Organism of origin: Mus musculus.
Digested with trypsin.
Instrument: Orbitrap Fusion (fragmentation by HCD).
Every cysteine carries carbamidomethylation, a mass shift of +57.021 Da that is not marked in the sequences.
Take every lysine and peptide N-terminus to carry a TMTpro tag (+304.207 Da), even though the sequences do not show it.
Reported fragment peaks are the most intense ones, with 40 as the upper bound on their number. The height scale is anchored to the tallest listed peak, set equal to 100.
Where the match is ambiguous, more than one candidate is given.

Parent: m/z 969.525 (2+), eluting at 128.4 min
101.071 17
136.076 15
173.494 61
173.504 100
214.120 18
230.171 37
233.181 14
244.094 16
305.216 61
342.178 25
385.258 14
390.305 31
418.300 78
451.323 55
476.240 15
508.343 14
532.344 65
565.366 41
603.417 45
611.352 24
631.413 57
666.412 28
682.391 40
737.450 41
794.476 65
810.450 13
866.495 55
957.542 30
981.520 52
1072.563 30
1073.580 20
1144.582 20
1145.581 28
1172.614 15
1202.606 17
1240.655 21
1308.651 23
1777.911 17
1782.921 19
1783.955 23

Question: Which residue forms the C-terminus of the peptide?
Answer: That is lysine (K).

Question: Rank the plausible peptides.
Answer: INVYYN[Deamidated]EATGGK 99%

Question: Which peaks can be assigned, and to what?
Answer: 136.076 = imm(Y) | 214.120 = int(NV) | 305.216 = cleaved tag | 390.305 = a1 | 418.300 = b1 | 451.323 = y1 | 508.343 = y2 | 532.344 = b2 | 565.366 = y3 | 603.417 = a3 | 631.413 = b3 | 666.412 = y4 | 737.450 = y5 | 794.476 = b4 | 866.495 = y6 | 957.542 = b5 | 981.520 = y7 | 1072.563 = b6 | 1144.582 = y8 | 1145.581 = y8 iso1

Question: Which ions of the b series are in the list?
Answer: b1, b2, b3, b4, b5 and b6.

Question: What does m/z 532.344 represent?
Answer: Peak m/z 532.344 -> b2: the first 2 residues (IN), charge 1+.